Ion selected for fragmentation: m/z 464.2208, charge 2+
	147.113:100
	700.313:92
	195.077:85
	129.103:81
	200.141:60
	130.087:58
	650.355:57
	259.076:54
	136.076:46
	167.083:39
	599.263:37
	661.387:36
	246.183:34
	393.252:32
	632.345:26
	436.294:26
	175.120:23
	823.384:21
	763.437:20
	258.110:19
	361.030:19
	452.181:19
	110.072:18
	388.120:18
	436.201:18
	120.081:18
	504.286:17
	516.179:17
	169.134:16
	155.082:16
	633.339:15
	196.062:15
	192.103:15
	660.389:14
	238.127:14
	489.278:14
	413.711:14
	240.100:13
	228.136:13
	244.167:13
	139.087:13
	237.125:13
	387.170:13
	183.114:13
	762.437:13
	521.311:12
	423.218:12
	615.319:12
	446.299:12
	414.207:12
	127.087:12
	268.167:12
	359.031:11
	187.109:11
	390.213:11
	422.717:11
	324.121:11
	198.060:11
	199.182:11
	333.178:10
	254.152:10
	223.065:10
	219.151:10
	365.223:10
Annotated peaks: 147.113: y1 +K | 246.183: y2 +V | 393.252: y3 +F | 521.311: y4 +Q | 650.355: y5 +E | 129.103: y1-H2O | 130.087: y1-NH3 | 504.286: y4-NH3 | 632.345: y5-H2O | 259.076: b2-H2O | 388.120: b3-H2O | 516.179: b4-H2O | 120.081: F immonium
Best candidate: EM(+15.99)EQFVK selected as M+1, highly likely; alternatively NLTYTC(+57.02)R, less likely
PTMs: oxidation on M2
Formula: C40H63N9O14S
Calculated mass: 925.4215 Da
Matched intensity: 34%
Cleavages seen: 5 of 6
Neutral mass: 926.427 Da (M+1 peak)
Residues whose order the peaks leave open: E1-M2

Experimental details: Taxon: Homo sapiens. Proteins were digested with trypsin. For these measurements the instrument was LTQ Orbitrap and fragmentation was done by HCD.